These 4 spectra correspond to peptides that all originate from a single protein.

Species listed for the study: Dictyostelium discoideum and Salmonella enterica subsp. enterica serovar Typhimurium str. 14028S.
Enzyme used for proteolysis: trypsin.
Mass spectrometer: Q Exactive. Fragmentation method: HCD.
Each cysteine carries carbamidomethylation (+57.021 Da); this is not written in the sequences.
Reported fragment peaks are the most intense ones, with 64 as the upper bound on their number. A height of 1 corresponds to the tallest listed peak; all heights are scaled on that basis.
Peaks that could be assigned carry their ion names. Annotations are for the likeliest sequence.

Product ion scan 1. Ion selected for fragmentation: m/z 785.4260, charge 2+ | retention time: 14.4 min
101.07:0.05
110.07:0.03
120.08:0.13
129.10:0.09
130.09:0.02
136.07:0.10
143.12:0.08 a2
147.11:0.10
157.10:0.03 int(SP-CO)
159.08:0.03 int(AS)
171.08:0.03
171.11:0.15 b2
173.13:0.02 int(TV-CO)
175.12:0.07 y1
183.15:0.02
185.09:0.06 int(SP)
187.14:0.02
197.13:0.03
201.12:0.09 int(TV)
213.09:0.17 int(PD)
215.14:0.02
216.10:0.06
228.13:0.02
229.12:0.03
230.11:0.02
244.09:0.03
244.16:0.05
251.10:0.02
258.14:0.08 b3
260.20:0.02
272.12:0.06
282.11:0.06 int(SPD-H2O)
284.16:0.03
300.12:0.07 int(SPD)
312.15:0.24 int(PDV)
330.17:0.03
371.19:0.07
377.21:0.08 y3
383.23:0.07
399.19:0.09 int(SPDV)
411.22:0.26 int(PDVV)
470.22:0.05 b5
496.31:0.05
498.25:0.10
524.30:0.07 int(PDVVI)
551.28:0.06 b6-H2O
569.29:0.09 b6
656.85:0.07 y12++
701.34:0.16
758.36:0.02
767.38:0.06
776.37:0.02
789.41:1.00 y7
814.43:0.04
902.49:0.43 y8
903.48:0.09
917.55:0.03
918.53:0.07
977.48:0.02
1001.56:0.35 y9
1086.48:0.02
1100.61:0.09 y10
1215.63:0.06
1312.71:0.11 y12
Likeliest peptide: VASPDVVIPTVDTTR
P(correct): 0.99

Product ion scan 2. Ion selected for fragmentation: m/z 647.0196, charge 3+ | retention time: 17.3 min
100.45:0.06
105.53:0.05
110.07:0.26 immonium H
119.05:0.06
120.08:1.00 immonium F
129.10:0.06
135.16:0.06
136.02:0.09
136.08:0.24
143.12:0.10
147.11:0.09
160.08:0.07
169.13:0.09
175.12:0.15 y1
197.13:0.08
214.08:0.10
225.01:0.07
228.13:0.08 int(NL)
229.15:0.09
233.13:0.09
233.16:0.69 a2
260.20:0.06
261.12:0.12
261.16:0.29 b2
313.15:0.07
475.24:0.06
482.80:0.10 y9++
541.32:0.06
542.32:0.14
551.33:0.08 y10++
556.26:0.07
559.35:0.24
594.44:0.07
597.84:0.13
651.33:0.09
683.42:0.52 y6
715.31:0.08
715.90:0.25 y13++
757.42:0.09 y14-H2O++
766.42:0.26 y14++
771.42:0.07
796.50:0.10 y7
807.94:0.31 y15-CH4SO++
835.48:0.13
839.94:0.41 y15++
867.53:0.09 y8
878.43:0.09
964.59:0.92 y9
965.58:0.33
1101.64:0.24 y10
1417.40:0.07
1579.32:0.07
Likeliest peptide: LFM(ox)TSEIHPALPANLLR
P(correct): 0.99

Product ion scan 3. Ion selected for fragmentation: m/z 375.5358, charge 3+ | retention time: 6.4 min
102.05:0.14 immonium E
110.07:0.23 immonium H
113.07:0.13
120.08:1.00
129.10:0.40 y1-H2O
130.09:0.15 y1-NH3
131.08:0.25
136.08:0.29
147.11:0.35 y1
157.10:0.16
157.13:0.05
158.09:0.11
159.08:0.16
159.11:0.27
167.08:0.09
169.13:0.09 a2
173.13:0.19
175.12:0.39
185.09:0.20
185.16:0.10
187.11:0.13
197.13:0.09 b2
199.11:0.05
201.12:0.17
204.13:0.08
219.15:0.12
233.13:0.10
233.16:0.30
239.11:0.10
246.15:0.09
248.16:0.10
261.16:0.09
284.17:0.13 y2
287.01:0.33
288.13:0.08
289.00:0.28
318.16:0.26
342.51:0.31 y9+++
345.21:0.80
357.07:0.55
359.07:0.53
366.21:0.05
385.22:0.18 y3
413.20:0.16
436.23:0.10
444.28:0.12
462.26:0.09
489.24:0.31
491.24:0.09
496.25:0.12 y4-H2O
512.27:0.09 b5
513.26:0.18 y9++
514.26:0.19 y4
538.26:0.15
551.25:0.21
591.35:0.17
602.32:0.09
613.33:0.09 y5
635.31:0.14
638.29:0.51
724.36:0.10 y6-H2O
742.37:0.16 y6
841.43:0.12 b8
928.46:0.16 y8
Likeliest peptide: VPSVEVETHK
P(correct): 0.99

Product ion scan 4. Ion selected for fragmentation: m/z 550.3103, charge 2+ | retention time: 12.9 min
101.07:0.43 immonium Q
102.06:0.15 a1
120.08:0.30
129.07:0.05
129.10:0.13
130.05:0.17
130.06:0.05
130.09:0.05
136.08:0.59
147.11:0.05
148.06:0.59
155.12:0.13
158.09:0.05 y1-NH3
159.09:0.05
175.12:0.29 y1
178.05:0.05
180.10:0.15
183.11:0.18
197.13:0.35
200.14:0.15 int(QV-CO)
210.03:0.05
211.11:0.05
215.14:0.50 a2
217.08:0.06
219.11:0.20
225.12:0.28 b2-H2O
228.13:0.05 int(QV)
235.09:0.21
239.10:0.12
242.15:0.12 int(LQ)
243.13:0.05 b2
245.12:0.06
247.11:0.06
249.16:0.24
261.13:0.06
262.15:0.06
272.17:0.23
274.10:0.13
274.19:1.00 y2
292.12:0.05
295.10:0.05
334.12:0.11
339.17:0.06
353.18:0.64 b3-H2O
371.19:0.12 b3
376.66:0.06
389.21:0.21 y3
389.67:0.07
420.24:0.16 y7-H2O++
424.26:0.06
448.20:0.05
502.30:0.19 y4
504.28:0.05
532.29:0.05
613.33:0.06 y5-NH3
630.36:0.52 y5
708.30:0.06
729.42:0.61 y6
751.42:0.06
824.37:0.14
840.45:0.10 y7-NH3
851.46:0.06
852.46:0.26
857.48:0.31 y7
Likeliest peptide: ELQVQLDVR
P(correct): 0.99

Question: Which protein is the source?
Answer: Dynein heavy chain, cytoplasmic (dhcA, P34036, Dictyostelium discoideum).